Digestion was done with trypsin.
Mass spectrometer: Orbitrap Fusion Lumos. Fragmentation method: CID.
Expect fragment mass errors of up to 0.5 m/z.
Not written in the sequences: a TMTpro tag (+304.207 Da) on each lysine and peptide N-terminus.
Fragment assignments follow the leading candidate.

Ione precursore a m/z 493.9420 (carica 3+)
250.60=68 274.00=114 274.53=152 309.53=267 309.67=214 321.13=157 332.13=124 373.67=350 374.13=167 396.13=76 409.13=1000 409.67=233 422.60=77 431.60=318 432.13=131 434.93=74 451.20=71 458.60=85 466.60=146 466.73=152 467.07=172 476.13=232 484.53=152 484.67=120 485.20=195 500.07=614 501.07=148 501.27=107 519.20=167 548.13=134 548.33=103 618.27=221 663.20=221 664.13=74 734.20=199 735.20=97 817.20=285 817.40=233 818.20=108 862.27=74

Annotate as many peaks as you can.
274.00 = y(2)+, 500.07 = y(4)+, 250.60 = y(4)++, 663.20 = y(5)+, 332.13 = y(5)++, 734.20 = y(6)+, 862.27 = y(7)+, 431.60 = y(7)++, 519.20 = b(2)+, 618.27 = b(3)+, 373.67 = b(4)++, 817.20 = b(5)+, 409.13 = b(5)++, 422.60 = y(7)-H2O++, 501.07 = y(4)+ M+1, 664.13 = y(5)+ M+1, 735.20 = y(6)+ M+1

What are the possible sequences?
DVVQAYPEVR
Confidence: confident

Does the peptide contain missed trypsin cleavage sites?
No site was missed.

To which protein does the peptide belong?
ATP-dependent RNA helicase A (DHX9, Q08211), residues 529 to 538.